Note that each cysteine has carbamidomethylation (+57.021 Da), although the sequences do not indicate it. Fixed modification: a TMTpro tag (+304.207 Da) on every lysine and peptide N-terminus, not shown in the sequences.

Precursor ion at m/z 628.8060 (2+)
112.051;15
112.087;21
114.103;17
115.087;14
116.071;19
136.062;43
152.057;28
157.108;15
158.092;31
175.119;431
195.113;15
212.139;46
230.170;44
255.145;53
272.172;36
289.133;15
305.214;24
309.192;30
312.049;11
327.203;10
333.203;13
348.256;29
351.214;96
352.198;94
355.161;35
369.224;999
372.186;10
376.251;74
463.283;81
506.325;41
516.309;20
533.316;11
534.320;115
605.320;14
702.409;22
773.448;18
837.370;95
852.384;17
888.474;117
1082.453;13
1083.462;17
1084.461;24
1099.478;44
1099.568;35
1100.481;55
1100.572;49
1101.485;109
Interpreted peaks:
- 112.087: imm. R-NH3
- 157.108: y_1-H2O
- 158.092: y_1-NH3
- 175.119: y_1
- 289.133: y_2-NH3
- 305.214: intact tag
- 463.283: a_2
- 605.320: b_3
- 837.370: y_7
- 852.384: b_5
Peptide call: DANCSVMR, probability 99%
PTMs: only the fixed ones
Molecular formula: C43[13C]7H86N14[15N]2O17S2
Theoretical neutral mass: 1255.5974 Da
Precursor error: +0.1 ppm
Bond coverage: 4 of 7
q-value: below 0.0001
From protein: Transportin-3 (TNPO3, Q9Y5L0)
Residues: 790-797
Species: Homo sapiens
Measured neutral mass: 1255.597 Da
Order not shown by the fragments: A2-N3, C4-S5, V6-M7
Probably co-isolated: ASAPAADPPR (2+), giving y_2 272.172, y_3 369.224, b_3 534.320, b_5 702.409, b_6 773.448, b_7 888.474

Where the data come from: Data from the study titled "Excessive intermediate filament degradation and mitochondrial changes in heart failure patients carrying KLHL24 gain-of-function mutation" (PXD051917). The sample material stems from Homo sapiens. Proteolytic enzyme: trypsin. The measurements used Orbitrap Exploris 480 as the mass spectrometer and HCD for fragmentation.